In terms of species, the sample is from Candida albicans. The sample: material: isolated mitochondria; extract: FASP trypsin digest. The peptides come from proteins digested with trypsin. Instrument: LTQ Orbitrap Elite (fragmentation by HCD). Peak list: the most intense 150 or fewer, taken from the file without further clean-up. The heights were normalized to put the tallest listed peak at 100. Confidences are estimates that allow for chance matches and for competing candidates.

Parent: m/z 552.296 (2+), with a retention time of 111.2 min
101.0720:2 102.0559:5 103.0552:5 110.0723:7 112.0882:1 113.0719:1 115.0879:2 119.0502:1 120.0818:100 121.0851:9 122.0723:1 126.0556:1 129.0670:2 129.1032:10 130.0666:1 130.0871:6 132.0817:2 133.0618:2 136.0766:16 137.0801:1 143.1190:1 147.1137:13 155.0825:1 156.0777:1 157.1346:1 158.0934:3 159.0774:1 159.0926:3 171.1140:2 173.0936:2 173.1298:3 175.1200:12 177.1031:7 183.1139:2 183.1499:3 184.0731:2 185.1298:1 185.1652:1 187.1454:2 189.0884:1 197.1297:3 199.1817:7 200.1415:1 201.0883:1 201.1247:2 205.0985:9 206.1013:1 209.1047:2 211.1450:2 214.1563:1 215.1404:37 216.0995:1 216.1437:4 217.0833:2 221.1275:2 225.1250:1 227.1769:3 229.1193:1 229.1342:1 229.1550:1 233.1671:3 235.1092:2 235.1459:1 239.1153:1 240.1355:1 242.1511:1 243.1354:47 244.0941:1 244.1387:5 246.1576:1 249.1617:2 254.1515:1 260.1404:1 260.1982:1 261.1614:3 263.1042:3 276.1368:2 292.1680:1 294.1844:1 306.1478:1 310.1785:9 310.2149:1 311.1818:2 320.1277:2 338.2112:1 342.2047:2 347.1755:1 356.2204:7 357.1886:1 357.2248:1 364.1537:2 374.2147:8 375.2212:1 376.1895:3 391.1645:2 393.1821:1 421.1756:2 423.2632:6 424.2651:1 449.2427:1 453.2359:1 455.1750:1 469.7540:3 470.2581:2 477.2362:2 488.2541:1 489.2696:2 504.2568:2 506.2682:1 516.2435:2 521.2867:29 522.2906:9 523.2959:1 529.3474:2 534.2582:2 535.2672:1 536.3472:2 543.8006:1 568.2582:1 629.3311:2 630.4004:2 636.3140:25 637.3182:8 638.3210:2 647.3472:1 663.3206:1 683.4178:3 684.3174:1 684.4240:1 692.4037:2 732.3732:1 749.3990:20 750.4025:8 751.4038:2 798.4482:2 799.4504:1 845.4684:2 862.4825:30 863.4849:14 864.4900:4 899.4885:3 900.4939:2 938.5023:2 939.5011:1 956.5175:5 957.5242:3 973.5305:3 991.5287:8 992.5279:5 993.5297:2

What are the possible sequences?
#1 FGTDFLLYK: secure, 99%

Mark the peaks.
Imm-F 120.0818, Imm-F 13C 121.0851, y1-H2O 129.1032, y1-NH3 130.0871, Imm-Y 136.0766, Imm-Y 13C 137.0801, y1 147.1137, a2 177.1031, b2 205.0985, b2 13C 206.1013, y2-H2O 292.1680, b3 306.1478, y2 310.1785, y2 13C 311.1818, int(TDF) 364.1537, int(DFL) 376.1895, a4 393.1821, b4 421.1756, y3 423.2632, y3 13C 424.2651, y8-H2O 2+ 469.7540, y8-H2O 2+ 13C 470.2581, int(TDFL) 477.2362, y4 536.3472, b6-H2O 663.3206, y5 683.4178, y5 13C 684.4240, y6 798.4482, y6 13C 799.4504, y7 899.4885, y7 13C 900.4939, y8-H2O 938.5023, y8-H2O 13C 939.5011, y8 956.5175, y8 13C 957.5242
Apparently also in the isolation window: IELLDFGAAR, charge 2, m/z 552.81; its peaks: y1 175.1200, b2 243.1354, y2 246.1576, b3 356.2204, y4 374.2147, y5 521.2867, y6 636.3140, y7 749.3990, y8 862.4825, y9 991.5287